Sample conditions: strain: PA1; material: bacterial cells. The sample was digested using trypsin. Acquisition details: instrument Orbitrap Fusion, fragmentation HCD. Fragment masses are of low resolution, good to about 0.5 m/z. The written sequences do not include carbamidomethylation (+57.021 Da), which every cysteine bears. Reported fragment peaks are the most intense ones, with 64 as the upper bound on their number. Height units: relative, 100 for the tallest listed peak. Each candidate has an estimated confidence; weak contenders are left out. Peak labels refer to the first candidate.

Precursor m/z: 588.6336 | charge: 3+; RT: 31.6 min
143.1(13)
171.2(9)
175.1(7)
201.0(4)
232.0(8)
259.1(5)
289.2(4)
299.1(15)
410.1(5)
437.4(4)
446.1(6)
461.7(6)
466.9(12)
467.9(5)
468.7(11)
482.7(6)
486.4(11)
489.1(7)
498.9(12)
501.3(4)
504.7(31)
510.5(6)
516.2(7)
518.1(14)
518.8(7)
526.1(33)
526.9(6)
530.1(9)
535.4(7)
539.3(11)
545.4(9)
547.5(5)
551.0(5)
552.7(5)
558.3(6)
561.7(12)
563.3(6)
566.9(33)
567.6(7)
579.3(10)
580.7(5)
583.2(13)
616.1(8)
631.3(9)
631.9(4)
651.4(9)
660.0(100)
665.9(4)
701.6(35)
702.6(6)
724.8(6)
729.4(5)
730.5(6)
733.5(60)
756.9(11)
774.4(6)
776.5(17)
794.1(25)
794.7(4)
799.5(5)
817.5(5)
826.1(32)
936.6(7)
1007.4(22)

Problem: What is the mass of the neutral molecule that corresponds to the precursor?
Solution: 1762.879 Da, i.e. (m/z − 1.00728) × 3.

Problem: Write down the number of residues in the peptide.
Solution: Peptide length = 16 residues.

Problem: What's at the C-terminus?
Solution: R, arginine.

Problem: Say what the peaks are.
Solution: y1+ +R (175.1); y5+ (563.3); y8++ +NVR (466.9); y10++ +TV (566.9); y11++ +E (631.3); y12++ +G (660.0); y13++ +M(+15.99) (733.5); y15++ +GQ (826.1); b2+ +LG (171.2); b3+ +Q (299.1); b4+ +M(+15.99) (446.1); y6-H2O+ (701.6); b5-NH3+ (486.4); a2+ (143.1); y6-H2O+ M+1 (702.6)

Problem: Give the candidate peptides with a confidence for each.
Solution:
- LGQM(+15.99)GETVNVRPGYAR | 99%

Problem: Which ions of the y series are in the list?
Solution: y1, y5, y8, y10, y11, y12, y13 and y15.